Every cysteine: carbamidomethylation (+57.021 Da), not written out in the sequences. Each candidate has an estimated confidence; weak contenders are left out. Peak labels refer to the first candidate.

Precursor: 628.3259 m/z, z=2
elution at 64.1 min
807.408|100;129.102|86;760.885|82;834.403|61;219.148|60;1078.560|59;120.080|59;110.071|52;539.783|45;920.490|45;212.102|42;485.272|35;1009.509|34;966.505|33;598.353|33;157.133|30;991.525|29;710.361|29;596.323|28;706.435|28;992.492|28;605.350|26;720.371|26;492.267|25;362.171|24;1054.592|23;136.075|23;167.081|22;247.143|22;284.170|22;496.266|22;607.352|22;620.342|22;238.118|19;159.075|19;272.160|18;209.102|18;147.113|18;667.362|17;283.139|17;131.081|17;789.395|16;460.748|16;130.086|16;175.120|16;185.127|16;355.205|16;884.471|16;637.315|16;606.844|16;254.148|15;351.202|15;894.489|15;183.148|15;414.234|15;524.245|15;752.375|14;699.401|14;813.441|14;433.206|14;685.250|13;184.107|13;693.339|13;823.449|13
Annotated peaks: 147.11 = y1 +K | 710.36 = y5 | 823.45 = y6 +I | 894.49 = y7 +A | 1009.51 = y8 +D | 247.14 = b2 +VF | 362.17 = b3 +D | 433.21 = b4 +A | 129.10 = y1-H2O | 130.09 = y1-NH3 | 693.34 = y5-NH3 | 992.49 = y8-NH3 | 219.15 = a2 | 120.08 = immonium F
Candidate: VFDAIMNFK[+43.0058]K
Assignment confidence: high
Mods: carbamylation on K9
Theoretical neutral mass: 1254.6431 Da
Precursor error: -4.6 ppm
Matched intensity: 24%
Cleavages seen: 5 of 9
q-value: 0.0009
Species: Homo sapiens
Precursor neutral mass: 1254.637 Da
Order not fixed by the main ion series: V1-F2, M6-K9

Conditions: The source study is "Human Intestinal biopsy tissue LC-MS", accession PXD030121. Organism of origin: Homo sapiens. Recorded for this sample: material: colon biopsy tissue; clinical group: severe ulcerative colitis; treatment: none (no infliximab history). The protease used was trypsin. MS/MS on Orbitrap Exploris 480, fragmentation by HCD.